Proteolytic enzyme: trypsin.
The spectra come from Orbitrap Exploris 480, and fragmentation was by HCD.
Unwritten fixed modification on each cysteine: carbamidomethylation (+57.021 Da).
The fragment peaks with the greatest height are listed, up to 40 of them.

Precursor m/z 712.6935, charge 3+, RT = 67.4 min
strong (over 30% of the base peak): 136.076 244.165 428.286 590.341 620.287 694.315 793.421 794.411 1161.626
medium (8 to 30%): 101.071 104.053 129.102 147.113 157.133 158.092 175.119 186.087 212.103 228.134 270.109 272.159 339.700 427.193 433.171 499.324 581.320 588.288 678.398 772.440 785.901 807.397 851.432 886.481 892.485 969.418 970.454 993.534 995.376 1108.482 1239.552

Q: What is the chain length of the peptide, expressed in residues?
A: A total of 19 residues.

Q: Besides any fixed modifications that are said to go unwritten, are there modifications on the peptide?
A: No modifications to list.

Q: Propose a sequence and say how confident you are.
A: IGTYNPNTNPATVDLKFDR
Confidence: 0.99

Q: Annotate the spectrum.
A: imm(Y) (136.076); y1-NH3 (158.092); y1 (175.119); int NP (212.103); a3 (244.165); b3 (272.159); y5 2+ (339.700); int NPNT (427.193); y10 2+ (581.320); y5 (678.398); y14-NH3 2+ (785.901); y6 (793.421); y14 2+ (794.411); y15 2+ (851.432); y7 (892.485); y8 (993.534); y10 (1161.626)